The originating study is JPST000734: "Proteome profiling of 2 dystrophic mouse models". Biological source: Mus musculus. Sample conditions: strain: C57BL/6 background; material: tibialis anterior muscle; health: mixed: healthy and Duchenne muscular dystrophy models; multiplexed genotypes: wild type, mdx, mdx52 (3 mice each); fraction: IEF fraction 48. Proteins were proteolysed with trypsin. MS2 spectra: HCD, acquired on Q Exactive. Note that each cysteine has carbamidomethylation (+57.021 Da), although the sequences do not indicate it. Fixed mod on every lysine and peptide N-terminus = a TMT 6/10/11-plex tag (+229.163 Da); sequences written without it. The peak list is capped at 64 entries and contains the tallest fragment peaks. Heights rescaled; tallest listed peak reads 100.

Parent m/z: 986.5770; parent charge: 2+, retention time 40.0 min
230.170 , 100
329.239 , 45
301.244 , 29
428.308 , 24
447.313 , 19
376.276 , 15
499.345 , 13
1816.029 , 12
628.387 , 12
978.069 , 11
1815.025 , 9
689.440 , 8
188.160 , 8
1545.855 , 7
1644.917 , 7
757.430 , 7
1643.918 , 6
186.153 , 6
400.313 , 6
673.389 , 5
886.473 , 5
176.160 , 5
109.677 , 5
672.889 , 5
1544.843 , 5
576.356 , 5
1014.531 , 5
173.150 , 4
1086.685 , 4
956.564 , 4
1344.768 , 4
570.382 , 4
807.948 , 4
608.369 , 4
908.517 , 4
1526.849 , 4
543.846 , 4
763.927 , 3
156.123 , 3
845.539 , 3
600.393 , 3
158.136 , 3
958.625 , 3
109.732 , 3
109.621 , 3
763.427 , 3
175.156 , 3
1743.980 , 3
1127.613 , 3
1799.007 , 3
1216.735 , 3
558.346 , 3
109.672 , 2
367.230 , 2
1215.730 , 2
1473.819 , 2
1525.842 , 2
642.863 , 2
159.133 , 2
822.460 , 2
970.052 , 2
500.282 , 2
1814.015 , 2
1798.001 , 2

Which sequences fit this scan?
VVAEEEQLRLEAK
Confidence: 99%
Also possible: none close

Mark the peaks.
- tag ion, 230.170
- a1, 301.244
- b1, 329.239
- y1, 376.276
- a2, 400.313
- b2, 428.308
- y2, 447.313
- b3, 499.345
- y7^2, 543.846
- y3-H2O, 558.346
- y3, 576.356
- a4, 600.393
- y8^2, 608.369
- b4, 628.387
- y9^2, 672.889
- y9^2+i, 673.389
- y4, 689.440
- b5, 757.430
- b11^2, 763.427
- y11-H2O^2, 763.927
- y12^2, 822.460
- y5, 845.539
- b6, 886.473
- y6, 958.625
- parent-NH3^2, 978.069
- b7, 1014.531
- y7, 1086.685
- b8, 1127.613
- y8, 1215.730
- y8+i, 1216.735
- y9, 1344.768
- y10, 1473.819
- b11, 1525.842
- y11-H2O, 1526.849
- y11, 1544.843
- y11+i, 1545.855
- y12, 1643.918
- y12+i, 1644.917

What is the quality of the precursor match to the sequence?
The calculated m/z is 986.5776, so the error is -0.6 ppm.

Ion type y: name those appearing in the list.
y1, y2, y3, y4, y5, y6, y7, y8, y9, y10, y11 and y12.

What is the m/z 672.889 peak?
Ion y9^2 is the peak at m/z 672.889: the last 9 residues (EEQLRLEAK), charge 2+.